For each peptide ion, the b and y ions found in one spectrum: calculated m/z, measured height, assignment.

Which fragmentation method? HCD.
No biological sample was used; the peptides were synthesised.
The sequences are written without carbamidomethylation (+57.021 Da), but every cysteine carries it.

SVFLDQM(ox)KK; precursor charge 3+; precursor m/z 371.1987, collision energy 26
778.413,22% [y6+]
665.329,78% [y5+]
550.302,11% [y4+]
512.778,4% [y8++]
463.244,100% [y7++]
422.243,7% [y3+]
389.710,35% [y6++]
334.176,1% [b3+]
333.168,10% [y5++]
275.655,3% [y4++]
275.208,4% [y2+]
187.108,22% [b2+]
147.113,14% [y1+]

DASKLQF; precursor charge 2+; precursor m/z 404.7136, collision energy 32
693.393,11% [y6+]
643.341,11% [b6+]
622.356,96% [y5+]
535.324,24% [y4+]
515.282,26% [b5+]
407.229,17% [y3+]
402.198,10% [b4+]
294.145,32% [y2+]
274.103,8% [b3+]
187.071,65% [b2+]
166.086,100% [y1+]

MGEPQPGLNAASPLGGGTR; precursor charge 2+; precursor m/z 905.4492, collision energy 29
1492.787,4% [y16+]
1395.734,2% [y15+]
1267.675,100% [y14+]
1170.623,8% [y13+]
1153.531,3% [b12+]
1113.601,4% [y12+]
1000.517,19% [y11+]
995.461,2% [b10+]
886.474,7% [y10+]
815.437,13% [y9+]
811.418,2% [y17++]
810.381,6% [b8+]
746.897,41% [y16++]
744.400,15% [y8+]
657.368,18% [y7+]
634.341,52% [y14++]
543.223,17% [b5+]
447.231,3% [y5+]
415.165,4% [b4+]
390.210,3% [y4+]
318.112,8% [b3+]
189.069,2% [b2+]
175.119,2% [y1+]

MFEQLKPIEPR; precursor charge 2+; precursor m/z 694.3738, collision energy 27
1116.576,24% [b9+]
1109.631,12% [y9+]
980.589,6% [y8+]
852.530,18% [y7+]
739.446,41% [y6+]
649.301,24% [b5+]
628.854,18% [y10++]
611.351,100% [y5+]
555.319,24% [y9++]
536.217,24% [b4+]
490.798,6% [y8++]
408.159,12% [b3+]
279.116,18% [b2+]
272.172,76% [y2+]

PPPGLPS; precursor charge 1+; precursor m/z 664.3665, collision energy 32
567.314,100% [y6+]
559.324,3% [b6+]
470.261,14% [y5+]
462.271,53% [b5+]
349.187,8% [b4+]
316.187,2% [y3+]
203.103,24% [y2+]
195.113,11% [b2+]

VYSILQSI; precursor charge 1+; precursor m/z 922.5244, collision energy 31
576.339,20% [b5+]
463.255,32% [b4+]
460.277,13% [y4+]
350.171,100% [b3+]
347.193,17% [y3+]
263.139,65% [b2+]
132.102,13% [y1+]

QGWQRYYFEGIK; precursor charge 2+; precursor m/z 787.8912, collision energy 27
1446.716,3% [y11+]
1428.670,53% [b11+]
1315.585,49% [b10+]
1258.564,64% [b9+]
1203.616,8% [y9+]
1129.521,26% [b8+]
1075.557,8% [y8+]
982.453,28% [b7+]
919.456,12% [y7+]
819.390,12% [b6+]
756.393,17% [y6+]
723.862,18% [y11++]
714.838,18% [b11++]
695.351,10% [y10++]
658.296,100% [b10++]
656.326,9% [b5+]
629.786,18% [b9++]
593.329,27% [y5+]
565.264,8% [b8++]
500.225,2% [b4+]
491.730,6% [b7++]
446.261,27% [y4+]
372.167,9% [b3+]
317.218,99% [y3+]
260.197,23% [y2+]
186.087,7% [b2+]
147.113,84% [y1+]

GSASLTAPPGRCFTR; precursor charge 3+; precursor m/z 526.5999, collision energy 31
717.370,12% [y13++]
681.851,41% [y12++]
638.335,36% [y11++]
581.793,100% [y10++]
531.269,32% [y9++]
495.751,38% [y8++]
447.224,2% [y7++]
416.214,1% [b5+]
303.130,4% [b4+]
216.098,2% [b3+]
175.119,4% [y1+]
145.061,5% [b2+]

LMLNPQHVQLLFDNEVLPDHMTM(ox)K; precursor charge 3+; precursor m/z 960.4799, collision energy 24
1445.640,7% [y12+]
1434.793,7% [b12+]
1318.154,14% [y22++]
1287.724,21% [b11+]
1261.612,7% [y21++]
1204.590,50% [y20++]
1174.640,14% [b10+]
1092.035,14% [y18++]
1087.527,29% [y9+]
1061.556,14% [b9+]
1003.032,14% [b17++]
988.459,50% [y8+]
946.490,29% [b16++]
933.497,14% [b8+]
896.956,57% [b15++]
875.375,100% [y7+]
832.435,7% [b14++]
796.858,7% [y13++]
665.810,14% [y11++]
663.295,14% [y5+]
644.366,7% [b11++]
587.824,14% [b10++]
494.733,21% [y8++]
472.259,14% [b4+]
438.191,21% [y7++]
358.216,7% [b3+]
245.132,29% [b2+]

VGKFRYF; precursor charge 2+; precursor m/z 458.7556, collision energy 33
817.436,93% [y6+]
760.414,21% [y5+]
632.319,100% [y4+]
588.362,2% [b5+]
485.251,17% [y3+]
432.261,3% [b4+]
409.221,44% [y6++]
380.711,12% [y5++]
376.216,2% [b6++]
329.150,4% [y2+]
294.684,4% [b5++]
166.086,4% [y1+]
157.097,5% [b2+]

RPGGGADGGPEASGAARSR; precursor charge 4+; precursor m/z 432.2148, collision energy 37
904.460,3% [y9+]
775.417,4% [y8+]
725.333,34% [b9+]
704.380,8% [y7+]
668.311,12% [b8+]
617.348,6% [y6+]
615.795,4% [y13++]
611.290,29% [b7+]
558.281,24% [y12++]
529.771,15% [y11++]
501.260,48% [y10++]
496.263,37% [b6+]
489.289,3% [y4+]
452.733,85% [y9++]
425.226,46% [b5+]
388.212,100% [y8++]
368.204,6% [b4+]
363.170,4% [b9++]
352.694,31% [y7++]
334.659,8% [b8++]
334.509,31% [y10+++]
311.183,3% [b3+]
309.178,6% [y6++]
306.148,8% [b7++]
262.151,7% [y2+]
254.161,9% [b2+]
248.635,5% [b6++]
175.119,17% [y1+]

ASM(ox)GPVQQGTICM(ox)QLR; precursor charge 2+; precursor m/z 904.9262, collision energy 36
1503.741,7% [y13+]
1446.719,7% [y12+]
1349.666,6% [y11+]
1250.598,50% [y10+]
1122.539,59% [y9+]
994.481,100% [y8+]
937.459,19% [y7+]
836.412,28% [y6+]
815.372,6% [b8+]
752.374,2% [y13++]
723.863,7% [y12++]
723.328,52% [y5+]
687.313,9% [b7+]
563.297,19% [y4+]
559.254,15% [b6+]
416.262,26% [y3+]
363.133,30% [b4+]
306.112,9% [b3+]
288.203,17% [y2+]
175.119,44% [y1+]
159.076,6% [b2+]

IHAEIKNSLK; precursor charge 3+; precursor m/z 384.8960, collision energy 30
902.531,27% [y8+]
893.484,6% [b8+]
831.493,27% [y7+]
702.451,22% [y6+]
692.409,2% [b6+]
589.367,42% [y5+]
564.314,15% [b5+]
520.298,100% [y9++]
461.272,74% [y4+]
451.769,50% [y8++]
451.230,71% [b4+]
447.246,13% [b8++]
416.250,3% [y7++]
351.729,33% [y6++]
322.187,31% [b3+]
295.187,7% [y5++]
260.197,19% [y2+]
251.150,85% [b2+]
226.119,2% [b4++]
147.113,57% [y1+]